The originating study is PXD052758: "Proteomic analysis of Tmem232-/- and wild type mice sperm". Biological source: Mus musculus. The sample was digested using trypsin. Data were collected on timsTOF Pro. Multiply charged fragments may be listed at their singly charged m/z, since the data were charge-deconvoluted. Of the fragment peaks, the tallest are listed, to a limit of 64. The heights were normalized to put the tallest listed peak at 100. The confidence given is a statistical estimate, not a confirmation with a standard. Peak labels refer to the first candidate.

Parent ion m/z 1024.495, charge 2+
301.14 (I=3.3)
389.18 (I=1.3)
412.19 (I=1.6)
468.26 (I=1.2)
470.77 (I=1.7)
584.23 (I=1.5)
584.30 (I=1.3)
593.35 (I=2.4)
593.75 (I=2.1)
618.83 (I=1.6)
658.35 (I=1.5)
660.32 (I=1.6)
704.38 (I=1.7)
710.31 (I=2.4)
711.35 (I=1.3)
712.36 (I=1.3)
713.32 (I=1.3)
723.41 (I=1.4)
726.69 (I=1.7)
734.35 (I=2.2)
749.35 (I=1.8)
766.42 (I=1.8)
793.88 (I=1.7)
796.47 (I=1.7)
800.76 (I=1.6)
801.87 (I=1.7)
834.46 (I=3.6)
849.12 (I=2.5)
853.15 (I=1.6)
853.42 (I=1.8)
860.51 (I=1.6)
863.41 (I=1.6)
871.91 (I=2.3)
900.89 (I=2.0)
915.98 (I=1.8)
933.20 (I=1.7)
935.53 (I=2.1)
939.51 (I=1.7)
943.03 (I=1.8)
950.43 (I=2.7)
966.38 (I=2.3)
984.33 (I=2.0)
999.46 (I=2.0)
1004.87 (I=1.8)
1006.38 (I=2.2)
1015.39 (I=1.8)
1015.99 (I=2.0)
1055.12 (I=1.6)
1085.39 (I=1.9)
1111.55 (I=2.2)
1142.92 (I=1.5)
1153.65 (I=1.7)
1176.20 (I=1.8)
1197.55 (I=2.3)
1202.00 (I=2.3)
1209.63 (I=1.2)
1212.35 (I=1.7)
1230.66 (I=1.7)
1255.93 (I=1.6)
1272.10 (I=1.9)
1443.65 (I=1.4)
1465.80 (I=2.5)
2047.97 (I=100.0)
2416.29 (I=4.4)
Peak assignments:
- 711.35: y5
- 853.42: y7 +AA
- 1197.55: y10 +SEQ
- 704.38: b6-H2O
- 660.32: b12-H2O(2+)
- 1015.99: precursor-NH3(2+)
- 2047.97: precursor
Best candidate: LHEQLTESEQAAQC[+57.0215]YIK
Reliability: uncertain
Neutral mass: 2046.975 Da